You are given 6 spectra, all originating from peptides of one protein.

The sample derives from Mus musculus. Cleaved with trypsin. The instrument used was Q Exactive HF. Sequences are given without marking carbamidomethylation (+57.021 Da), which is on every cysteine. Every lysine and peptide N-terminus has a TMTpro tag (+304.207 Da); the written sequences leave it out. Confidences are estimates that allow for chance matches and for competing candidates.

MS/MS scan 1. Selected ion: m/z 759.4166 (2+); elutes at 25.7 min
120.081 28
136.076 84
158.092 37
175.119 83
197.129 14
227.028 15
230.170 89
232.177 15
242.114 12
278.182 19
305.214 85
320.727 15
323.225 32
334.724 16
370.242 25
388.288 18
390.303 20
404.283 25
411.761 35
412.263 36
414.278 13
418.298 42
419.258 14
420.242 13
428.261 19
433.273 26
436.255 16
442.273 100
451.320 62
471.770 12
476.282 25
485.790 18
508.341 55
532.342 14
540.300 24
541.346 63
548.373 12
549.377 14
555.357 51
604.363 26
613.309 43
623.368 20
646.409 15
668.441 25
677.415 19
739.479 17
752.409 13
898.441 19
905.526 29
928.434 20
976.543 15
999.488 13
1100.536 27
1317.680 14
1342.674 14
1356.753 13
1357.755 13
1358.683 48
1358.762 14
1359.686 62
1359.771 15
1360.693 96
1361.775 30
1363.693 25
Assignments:
y1 +R 175.119
y4 +YQF 613.309
y7 +GVE 898.441
y8 +T 999.488
y9 +T 1100.536
b1 +L 418.298
b4 +TTG 677.415
b6 +VE 905.526
y1-NH3 158.092
a1 390.303
F immonium 120.081
Y immonium 136.076
intact tag 305.214
Peptide: LTTGVEYQFR
Reliability: 0.99

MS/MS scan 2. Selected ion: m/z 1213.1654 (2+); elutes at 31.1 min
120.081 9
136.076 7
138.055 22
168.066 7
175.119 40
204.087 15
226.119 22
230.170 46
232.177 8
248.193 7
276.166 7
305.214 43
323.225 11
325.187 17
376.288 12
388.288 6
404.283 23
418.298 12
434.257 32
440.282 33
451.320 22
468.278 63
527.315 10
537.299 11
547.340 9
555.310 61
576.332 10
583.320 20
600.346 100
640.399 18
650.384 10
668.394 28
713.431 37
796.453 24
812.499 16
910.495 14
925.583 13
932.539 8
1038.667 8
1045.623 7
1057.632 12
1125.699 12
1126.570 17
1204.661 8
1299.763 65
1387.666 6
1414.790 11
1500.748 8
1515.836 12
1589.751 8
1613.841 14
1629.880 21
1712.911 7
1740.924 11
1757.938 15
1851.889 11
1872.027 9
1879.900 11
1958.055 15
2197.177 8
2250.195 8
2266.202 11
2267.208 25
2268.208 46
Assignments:
y1 +R 175.119
y2 +T 276.166
y5 +PQV 600.346
y6 +I 713.431
y7 +V 812.499
y8 +L 925.583
y9 +L 1038.667
y10 +S 1125.699
y12 +SS 1299.763
y12++ 650.384
y13 +D 1414.790
y14 +T 1515.836
y15 +N 1629.880
y16 +Q 1757.938
y18 +SI 1958.055
b1 +Y 468.278
b2 +S 555.310
b3 +I 668.394
b4 +Q 796.453
b5 +N 910.495
b7 +TD 1126.570
b10 +SSS 1387.666
b11 +L 1500.748
b12 +L 1613.841
b13 +V 1712.911
y5-NH3 583.320
y16-NH3 1740.924
b2-H2O 537.299
a1 440.282
a2 527.315
a3 640.399
precursor-NH3++ 1204.661
internal PQ 226.119
internal PQV 325.187
Y immonium 136.076
intact tag 305.214
Peptide: YSIQNTDSSSLLVIPQVTR
Reliability: 0.99

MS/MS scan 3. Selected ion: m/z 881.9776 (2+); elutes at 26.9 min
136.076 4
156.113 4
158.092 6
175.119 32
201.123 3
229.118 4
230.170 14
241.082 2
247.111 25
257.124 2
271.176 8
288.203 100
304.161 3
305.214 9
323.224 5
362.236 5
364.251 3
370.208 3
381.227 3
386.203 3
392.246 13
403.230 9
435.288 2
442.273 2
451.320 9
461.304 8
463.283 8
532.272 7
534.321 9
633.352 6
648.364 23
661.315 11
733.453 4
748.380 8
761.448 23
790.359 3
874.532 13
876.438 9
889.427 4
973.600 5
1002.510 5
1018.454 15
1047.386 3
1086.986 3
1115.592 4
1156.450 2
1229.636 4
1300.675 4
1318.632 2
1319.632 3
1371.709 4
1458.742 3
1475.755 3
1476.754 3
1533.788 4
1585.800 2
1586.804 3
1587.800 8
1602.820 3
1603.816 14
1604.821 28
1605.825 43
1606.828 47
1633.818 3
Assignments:
y1 +R 175.119
y2 +L 288.203
y3 +D 403.230
y4 +E 532.272
y5 +E 661.315
y6 +E 790.359
y7 +V 889.427
y8 +I 1002.510
y9 +L 1115.592
y10 +N 1229.636
y11 +A 1300.675
y12 +A 1371.709
b1 +S 392.246
b2 +A 463.283
b3 +A 534.321
b4 +N 648.364
b5 +L 761.448
b6 +I 874.532
b7 +V 973.600
b11 1475.755
y1-NH3 158.092
y2-NH3 271.176
y3-NH3 386.203
a1 364.251
a2 435.288
a5 733.453
internal VE-CO 201.123
internal VE 229.118
internal AAN 257.124
internal AANL 370.208
intact tag 305.214
b11 isotope 1476.754
Peptide: SAANLIVEEEDLR
Reliability: 0.99

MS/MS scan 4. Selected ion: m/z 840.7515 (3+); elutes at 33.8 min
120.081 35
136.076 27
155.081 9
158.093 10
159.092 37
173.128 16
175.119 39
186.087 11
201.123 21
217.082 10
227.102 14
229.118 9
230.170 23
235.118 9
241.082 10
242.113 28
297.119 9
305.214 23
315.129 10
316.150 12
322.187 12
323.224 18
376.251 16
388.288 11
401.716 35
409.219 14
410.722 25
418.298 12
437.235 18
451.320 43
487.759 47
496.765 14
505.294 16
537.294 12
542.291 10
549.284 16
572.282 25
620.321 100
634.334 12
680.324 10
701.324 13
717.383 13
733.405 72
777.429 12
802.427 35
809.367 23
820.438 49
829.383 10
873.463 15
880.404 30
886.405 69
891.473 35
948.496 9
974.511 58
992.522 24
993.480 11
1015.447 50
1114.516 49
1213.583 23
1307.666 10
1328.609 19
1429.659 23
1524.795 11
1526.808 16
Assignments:
y1 +R 175.119
y2 +F 322.187
y3 +S 409.219
y4 +Y 572.282
y5 +E 701.324
y6 +Q 829.383
y7 +G 886.405
y8 +E 1015.447
y9 +V 1114.516
y10 +V 1213.583
y11 +D 1328.609
y12 +T 1429.659
b1 +A 376.251
b2 +E 505.294
b3 +D 620.321
b4 +L 733.405
b5 +S 820.438
b6 +A 891.473
b7 +T 992.522
b10 +VTD 1307.666
y1-NH3 158.093
b5-H2O 802.427
b6-H2O 873.463
b7-H2O 974.511
internal LS-CO 173.128
internal GQ 186.087
internal LS 201.123
internal TD 217.082
internal DL 229.118
internal EGQ-H2O 297.119
internal EGQ 315.129
internal DLS 316.150
F immonium 120.081
Y immonium 136.076
intact tag 305.214
Peptide: AEDLSATVTDVVEGQEYSFR
Reliability: 0.99

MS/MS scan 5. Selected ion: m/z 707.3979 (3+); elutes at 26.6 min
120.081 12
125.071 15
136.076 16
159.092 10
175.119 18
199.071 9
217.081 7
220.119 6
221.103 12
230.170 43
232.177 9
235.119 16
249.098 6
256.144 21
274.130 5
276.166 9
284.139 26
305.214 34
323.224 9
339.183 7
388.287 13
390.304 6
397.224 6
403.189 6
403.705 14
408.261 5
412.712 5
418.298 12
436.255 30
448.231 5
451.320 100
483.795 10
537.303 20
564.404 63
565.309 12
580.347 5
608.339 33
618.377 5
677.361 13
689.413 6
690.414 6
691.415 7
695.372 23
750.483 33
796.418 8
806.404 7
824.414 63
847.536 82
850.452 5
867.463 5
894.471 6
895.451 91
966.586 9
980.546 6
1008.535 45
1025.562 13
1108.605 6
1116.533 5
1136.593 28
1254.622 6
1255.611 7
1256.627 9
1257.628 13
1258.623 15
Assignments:
y1 +K 451.320
y2 +L 564.404
y3 +W 750.483
y4 +P 847.536
b1 +M 436.255
b2 +T 537.303
b3 +A 608.339
b4 +S 695.372
b5 +E 824.414
b6 +A 895.451
b7 +L 1008.535
b8 +Q 1136.593
b4-H2O 677.361
b5-H2O 806.404
b9-NH3 1256.627
a1 408.261
a3 580.347
a5 796.418
a7 980.546
a8 1108.605
internal SE-H2O 199.071
internal SE 217.081
internal HP 235.119
internal PW-CO 256.144
internal PW 284.139
internal PWL 397.224
W immonium 159.092
intact tag 305.214
b9-NH3 isotope 1257.628
b9-NH3 2nd isotope 1258.623
Peptide: MTASEALQHPWLK
Reliability: 0.99

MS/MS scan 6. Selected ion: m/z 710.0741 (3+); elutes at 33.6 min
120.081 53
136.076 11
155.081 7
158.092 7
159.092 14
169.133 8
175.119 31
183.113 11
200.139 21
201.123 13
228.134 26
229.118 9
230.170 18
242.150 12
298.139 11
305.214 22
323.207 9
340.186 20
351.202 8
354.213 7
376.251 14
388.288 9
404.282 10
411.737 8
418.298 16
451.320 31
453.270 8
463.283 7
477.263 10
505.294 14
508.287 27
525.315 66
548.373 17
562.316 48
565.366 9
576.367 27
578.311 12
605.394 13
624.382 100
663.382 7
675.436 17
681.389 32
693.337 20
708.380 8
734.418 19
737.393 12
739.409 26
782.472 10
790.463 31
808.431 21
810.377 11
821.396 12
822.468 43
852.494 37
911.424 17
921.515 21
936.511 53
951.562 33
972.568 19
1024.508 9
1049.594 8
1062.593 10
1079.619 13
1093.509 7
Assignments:
y1 +R 175.119
y5 525.315
y6 +V 624.382
y7 +D 739.409
y8 +I 852.494
y9 +V 951.562
y10 +Q 1079.619
b1 +A 376.251
b2 +E 505.294
b3 +G 562.316
b5 +FI 822.468
b6 +N 936.511
b7 +L 1049.594
y1-NH3 158.092
y3-NH3 354.213
y5-NH3 508.287
y10-NH3 1062.593
internal PG 155.081
internal IN-CO 200.139
internal ID-CO 201.123
internal IN 228.134
internal ID 229.118
internal LQ 242.150
internal VPGP 351.202
F immonium 120.081
intact tag 305.214
Peptide: AEGFINLQVIDVPGPVR
Reliability: 0.99

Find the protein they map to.
Titin (Ttn, A2ASS6).